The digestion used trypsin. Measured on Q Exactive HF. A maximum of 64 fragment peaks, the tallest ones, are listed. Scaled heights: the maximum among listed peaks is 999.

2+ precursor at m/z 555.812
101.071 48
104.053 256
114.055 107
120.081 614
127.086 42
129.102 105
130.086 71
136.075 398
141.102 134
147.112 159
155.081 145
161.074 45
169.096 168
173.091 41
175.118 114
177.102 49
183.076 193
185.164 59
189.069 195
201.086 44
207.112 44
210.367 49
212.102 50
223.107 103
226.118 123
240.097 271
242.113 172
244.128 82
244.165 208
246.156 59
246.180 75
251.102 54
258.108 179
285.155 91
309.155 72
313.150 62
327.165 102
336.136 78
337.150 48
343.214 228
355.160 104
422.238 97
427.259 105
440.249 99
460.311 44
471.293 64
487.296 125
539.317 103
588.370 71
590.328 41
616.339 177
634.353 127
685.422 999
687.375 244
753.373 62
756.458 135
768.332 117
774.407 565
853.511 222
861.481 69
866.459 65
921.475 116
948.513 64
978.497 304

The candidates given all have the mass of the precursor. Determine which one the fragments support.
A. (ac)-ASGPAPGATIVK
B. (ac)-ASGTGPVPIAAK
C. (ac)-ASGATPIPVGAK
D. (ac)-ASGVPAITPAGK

Answer: A ((ac)-ASGPAPGATIVK). Matched b and y ions stand at 13 for A, 6 for B, 7 for C and 6 for D.

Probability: 99%
Labelled peaks:
685.422,y7
240.097,b3-H2O
343.214,y7++
853.511,y9
183.076,b2-H2O
258.108,b3
242.113,internal-SGP
147.112,y1
756.458,y8
226.118,internal-GPA
114.055,b1
129.102,y1-H2O
427.259,y9++
355.160,b4
539.317,internal-PGATIV
327.165,a4
440.249,internal-PGATI
246.180,y2
130.086,y1-NH3
588.370,y6
313.150,internal-SGPA
337.150,b4-H2O
460.311,y4
201.086,b2
173.091,a2
Further peaks fit a co-eluting peptide: MGFSAEQIAR (2+), giving y1 175.118, b2 189.069, y2 246.156, b3 336.136, y4 487.296, y5 616.339, y6 687.375, y7 774.407, y8 921.475, y9 978.497